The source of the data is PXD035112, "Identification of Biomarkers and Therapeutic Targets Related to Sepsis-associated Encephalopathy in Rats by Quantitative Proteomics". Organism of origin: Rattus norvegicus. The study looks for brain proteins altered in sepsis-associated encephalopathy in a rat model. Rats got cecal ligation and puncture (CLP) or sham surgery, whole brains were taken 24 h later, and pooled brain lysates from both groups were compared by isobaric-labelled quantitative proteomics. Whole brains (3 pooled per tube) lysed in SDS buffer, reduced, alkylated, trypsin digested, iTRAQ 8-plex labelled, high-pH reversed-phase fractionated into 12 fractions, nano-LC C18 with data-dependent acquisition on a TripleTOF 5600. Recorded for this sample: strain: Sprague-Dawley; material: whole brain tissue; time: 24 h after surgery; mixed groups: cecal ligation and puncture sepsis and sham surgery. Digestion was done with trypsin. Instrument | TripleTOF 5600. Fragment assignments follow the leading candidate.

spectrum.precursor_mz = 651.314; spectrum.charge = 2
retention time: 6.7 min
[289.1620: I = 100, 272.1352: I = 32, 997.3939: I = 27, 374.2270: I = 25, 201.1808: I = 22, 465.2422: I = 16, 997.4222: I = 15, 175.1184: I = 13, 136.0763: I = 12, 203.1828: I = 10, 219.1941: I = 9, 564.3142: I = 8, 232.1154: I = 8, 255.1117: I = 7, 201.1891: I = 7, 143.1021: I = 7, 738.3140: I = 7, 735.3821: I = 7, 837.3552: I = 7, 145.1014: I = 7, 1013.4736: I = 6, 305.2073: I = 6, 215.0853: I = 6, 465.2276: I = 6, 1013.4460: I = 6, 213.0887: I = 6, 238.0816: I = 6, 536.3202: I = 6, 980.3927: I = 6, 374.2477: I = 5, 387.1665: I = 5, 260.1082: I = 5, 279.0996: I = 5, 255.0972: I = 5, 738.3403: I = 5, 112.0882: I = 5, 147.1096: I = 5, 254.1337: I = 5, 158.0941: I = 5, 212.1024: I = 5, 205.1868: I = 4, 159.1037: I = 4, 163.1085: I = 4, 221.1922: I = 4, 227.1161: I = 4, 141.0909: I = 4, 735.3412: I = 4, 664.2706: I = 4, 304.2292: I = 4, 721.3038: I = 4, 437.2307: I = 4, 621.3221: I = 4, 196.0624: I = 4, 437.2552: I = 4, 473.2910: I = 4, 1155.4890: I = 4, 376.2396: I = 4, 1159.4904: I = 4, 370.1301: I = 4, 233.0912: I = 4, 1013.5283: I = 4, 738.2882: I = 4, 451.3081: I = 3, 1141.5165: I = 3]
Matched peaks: 175.1184 y1 +R; 289.1620 y2 +N; 738.3140 y6; 465.2422 b1 +(itraq8)-C(cam); 564.3142 b2 +V; 621.3221 b3 +G; 735.3821 b4 +N; 1013.4736 b6 +YD; 158.0941 y1-NH3; 272.1352 y2-NH3; 387.1665 y3-NH3; 664.2706 y5-NH3; 721.3038 y6-NH3; 437.2552 a1; 536.3202 a2; 279.0996 internal YD; 112.0882 immonium R-NH3; 136.0763 immonium Y
Candidate: (itraq8)-C(cam)VGNYDNR
ID confidence: 99%
Formula: C46[13C]7H84N17[15N]O18S; Calculated monoisotopic mass: 1300.6137 Da; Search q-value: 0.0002; Protein: cAMP-dependent protein kinase type II-beta regulatory subunit (Prkar2b, P12369); Position in protein: 209-216